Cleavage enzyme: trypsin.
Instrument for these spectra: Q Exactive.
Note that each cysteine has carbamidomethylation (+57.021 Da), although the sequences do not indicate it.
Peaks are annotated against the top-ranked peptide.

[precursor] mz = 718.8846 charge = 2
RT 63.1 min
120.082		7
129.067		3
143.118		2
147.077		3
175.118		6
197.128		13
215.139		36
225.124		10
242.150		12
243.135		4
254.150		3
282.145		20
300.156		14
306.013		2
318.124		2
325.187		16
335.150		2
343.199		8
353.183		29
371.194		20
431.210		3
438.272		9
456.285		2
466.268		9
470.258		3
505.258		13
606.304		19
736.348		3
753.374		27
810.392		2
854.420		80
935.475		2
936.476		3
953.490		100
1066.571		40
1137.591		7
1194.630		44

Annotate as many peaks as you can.
953.490  y8
854.420  y7
1194.630  y11
1066.571  y9
215.139  a2
353.183  b4-H2O
753.374  y6
282.145  b3-H2O
371.194  b4
606.304  y5
300.156  b3
505.258  y4
242.150  int. IGA
225.124  b2-H2O
466.268  b5-H2O
343.199  a4
120.082  imm. F
175.118  y1
243.135  b2
129.067  int. GA
936.476  y8-H2O M+1
736.348  y6-NH3
431.210  y3-NH3
935.475  y8-H2O
318.124  y2-NH3
335.150  y2

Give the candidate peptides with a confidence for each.
1. EIGAIVTFTGLCR, 99%

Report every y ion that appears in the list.
y1, y2, y4, y5, y6, y7, y8, y9 and y11.